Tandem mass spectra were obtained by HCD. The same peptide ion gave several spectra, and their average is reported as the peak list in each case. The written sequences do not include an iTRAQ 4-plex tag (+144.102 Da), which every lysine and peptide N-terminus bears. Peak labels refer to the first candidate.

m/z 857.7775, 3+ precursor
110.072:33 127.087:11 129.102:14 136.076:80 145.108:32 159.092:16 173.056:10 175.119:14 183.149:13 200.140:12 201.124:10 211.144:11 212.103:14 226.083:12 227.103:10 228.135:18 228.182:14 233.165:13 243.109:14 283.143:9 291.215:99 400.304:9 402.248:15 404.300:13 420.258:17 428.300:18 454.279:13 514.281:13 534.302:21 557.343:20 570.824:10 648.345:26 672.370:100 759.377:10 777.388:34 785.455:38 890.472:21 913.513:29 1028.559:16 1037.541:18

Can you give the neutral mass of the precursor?
Neutral mass = 3 × (m/z − 1.00728) = 2570.311 Da.

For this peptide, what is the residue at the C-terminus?
K, lysine.

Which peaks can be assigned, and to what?
291.215 [y1] | 420.258 [y2] | 534.302 [y3] | 648.345 [y4] | 777.388 [y5] | 890.472 [y6] | 1037.541 [y7] | 428.300 [b3] | 557.343 [b4] | 672.370 [b5] | 785.455 [b6] | 913.513 [b7] | 402.248 [y2-H2O] | 759.377 [y5-H2O] | 400.304 [a3] | 200.140 [internal-NL-CO] | 228.135 [internal-NL] | 243.109 [internal-QN] | 136.076 [imm(Y)] | 145.108 [intact tag]

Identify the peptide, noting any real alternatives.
{"LGIEDIQNLGSSYFIENNEK": "99%"}

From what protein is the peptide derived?
Probable ATP-dependent helicase PF08_0048 (PF08_0048, C0H4W3), residues 17 to 36.

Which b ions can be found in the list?
b3, b4, b5, b6 and b7.